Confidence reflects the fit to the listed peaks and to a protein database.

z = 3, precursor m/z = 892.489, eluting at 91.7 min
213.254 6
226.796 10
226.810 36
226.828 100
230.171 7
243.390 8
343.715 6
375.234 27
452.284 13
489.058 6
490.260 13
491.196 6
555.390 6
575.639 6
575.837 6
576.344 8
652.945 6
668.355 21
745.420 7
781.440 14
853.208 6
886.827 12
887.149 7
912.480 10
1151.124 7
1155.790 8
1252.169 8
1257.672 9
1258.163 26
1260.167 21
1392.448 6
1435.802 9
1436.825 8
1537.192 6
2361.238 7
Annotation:
* 375.234 = y3
* 452.284 = b1
* 490.260 = y4
* 575.837 = y7²⁺
* 576.344 = y7²⁺ M+1
* 668.355 = b3
* 781.440 = b4
* 886.827 = parent-NH3³⁺
* 912.480 = b5
* 1151.124 = b15²⁺
* 1435.802 = y10
Plausible peptides: {"(+304.21)-FTDIMNTLGLDLK(+304.21)DDSLR": "90%"}
Modifications: a TMTpro tag on the N-terminus and a TMTpro tag on K13
Calculated mass: 2674.4497 Da
Intensity explained: 30%
Protein: GTP cyclohydrolase 1 (folE, Q6MK87)
Position in protein: 64-81
Order taken from the database: T2-D3, N6-L8, G9-D11, L12-D14, S16-R18

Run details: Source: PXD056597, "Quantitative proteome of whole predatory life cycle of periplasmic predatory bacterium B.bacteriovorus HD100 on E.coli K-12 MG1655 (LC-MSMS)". Organism: Bdellovibrio bacteriovorus HD100. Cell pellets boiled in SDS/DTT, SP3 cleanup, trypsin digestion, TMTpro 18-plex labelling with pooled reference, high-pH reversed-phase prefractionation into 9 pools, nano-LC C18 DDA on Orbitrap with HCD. The sample: strain: HD100 and K-12 MG1655; material: cell pellet; genotype: wild type; medium: Ca/HEPES buffer. Enzyme used for proteolysis: trypsin. For these measurements the instrument was Orbitrap Fusion Lumos.